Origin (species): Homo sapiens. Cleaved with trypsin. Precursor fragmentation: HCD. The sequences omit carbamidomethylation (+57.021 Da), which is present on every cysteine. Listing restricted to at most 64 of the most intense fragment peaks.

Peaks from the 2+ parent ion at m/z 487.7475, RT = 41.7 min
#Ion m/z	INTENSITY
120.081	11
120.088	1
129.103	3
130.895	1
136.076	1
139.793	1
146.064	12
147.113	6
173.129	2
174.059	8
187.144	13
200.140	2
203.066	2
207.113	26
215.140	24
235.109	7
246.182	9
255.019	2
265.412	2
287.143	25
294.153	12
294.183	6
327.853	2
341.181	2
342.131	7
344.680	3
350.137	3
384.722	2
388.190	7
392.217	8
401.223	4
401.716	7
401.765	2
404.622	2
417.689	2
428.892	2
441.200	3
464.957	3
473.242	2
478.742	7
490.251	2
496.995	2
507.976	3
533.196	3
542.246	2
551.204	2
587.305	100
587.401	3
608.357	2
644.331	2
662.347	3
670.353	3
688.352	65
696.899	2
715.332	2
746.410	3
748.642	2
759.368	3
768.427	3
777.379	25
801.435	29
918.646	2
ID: [+42.0106]-MITPEDVK (confidence 0.99)
Chemical formula: C42H71N9O15S
Calculated monoisotopic mass: 973.4790 Da
Explained intensity: 69%
Protein match: Recoverin (RCVRN, P35243)
Residues: 132-139
Species: Homo sapiens
Observed mass: 973.480 Da
Fragment assignments: 587.305 y5, 688.352 y6, 801.435 y7, 287.143 b2, 215.140 int(IT), 187.144 int(IT-28), 294.153 y5^2, 146.064 a1, 246.182 y2, 392.217 y7-18^2, 174.059 b1, 388.190 b3, 342.131 int(PED), 478.742 precursor-18^2, 147.113 y1, 401.223 y7^2, 441.200 int(PEDV), 344.680 y6^2, 129.103 y1-18, 490.251 y4